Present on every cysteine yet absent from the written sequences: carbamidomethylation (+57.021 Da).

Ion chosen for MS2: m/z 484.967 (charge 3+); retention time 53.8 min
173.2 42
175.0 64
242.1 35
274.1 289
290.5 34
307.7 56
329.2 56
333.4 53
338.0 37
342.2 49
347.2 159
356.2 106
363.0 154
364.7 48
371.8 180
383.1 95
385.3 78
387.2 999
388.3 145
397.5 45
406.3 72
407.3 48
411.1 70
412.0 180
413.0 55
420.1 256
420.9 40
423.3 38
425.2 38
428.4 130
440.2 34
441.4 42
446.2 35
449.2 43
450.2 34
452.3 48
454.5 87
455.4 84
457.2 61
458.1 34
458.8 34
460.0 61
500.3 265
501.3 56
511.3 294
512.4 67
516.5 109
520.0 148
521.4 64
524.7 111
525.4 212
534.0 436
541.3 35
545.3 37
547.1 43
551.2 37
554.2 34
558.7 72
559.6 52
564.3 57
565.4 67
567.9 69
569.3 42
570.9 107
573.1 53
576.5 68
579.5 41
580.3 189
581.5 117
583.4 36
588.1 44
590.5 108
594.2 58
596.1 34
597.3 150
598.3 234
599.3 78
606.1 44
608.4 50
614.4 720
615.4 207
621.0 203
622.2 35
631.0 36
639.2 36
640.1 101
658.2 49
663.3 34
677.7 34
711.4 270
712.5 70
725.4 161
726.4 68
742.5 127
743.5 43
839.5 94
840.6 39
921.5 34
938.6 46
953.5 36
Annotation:
175.0 → y1
274.1 → y2
347.2 → b7-H2O 2+
356.2 → b7 2+
371.8 → y6 2+
387.2 → y3
388.3 → y3 isotope
428.4 → y7 2+
500.3 → y4
501.3 → y4 isotope
511.3 → b5
512.4 → b5 isotope
534.0 → b10 2+
570.9 → y10 2+
580.3 → b6-H2O
590.5 → b11 2+
597.3 → y5-NH3
598.3 → b6
599.3 → b6 isotope
614.4 → y5
615.4 → y5 isotope
640.1 → b12 2+
711.4 → b7
712.5 → b7 isotope
725.4 → y6-NH3
726.4 → y6-NH3 isotope
742.5 → y6
743.5 → y6 isotope
839.5 → b8
840.6 → b8 isotope
953.5 → b9
Match: KPSVVSLQNLIVR 0.99
Modified residues: none
Chemical formula: C65H117N19O18
Matched intensity: 58%
Peptide ends: one end was not made by the enzyme
Order not shown by the fragments: K1-S3

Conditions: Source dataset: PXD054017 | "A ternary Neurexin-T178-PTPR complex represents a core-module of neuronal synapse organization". The study covers Mus musculus and Rattus norvegicus. Recorded for this sample: material: brain membrane fraction; genotype: NRX3 knockout; treatment: affinity purification with anti-NRX3; method: Orbitrap Elite, CID top10. Protease: trypsin. The experiment used CID for fragmentation. The fragment scans are low resolution (about ±0.5 m/z).